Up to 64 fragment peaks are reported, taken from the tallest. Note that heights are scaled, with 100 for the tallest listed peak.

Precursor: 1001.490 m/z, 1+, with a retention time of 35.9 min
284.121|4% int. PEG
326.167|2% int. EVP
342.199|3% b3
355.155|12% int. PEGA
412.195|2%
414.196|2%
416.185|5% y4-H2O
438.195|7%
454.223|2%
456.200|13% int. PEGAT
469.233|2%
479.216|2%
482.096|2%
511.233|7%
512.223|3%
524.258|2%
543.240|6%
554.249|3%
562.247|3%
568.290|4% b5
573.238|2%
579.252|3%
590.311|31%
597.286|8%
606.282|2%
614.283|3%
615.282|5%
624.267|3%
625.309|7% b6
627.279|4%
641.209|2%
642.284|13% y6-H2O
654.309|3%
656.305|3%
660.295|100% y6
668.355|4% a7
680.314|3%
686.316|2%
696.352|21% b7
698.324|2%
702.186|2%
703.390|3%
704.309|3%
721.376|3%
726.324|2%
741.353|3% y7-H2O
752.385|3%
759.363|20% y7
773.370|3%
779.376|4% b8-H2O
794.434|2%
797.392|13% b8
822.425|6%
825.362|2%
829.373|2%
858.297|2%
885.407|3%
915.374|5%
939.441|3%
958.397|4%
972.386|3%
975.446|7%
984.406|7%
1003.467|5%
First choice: IEVPEGATW, probability 99%
Chemical formula: C46H68N10O15 | Explained intensity: 55% | Backbone bonds with an ion: 6 of 8 | From protein: Tripeptidyl-peptidase 2 (TPP2, P29144) | Order taken from the database: I1-E2, P4-E5

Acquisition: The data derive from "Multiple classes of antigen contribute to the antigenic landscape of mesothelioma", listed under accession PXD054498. organism=Homo sapiens. Experimental condition: material: pleural effusion cells; clinical group: epithelioid malignant pleural mesothelioma; extract: HLA class I peptides (W6/32 immunoprecipitation). Digestion protocol: none (no protease). Analysis was carried out on Bruker Daltonics timsTOF series.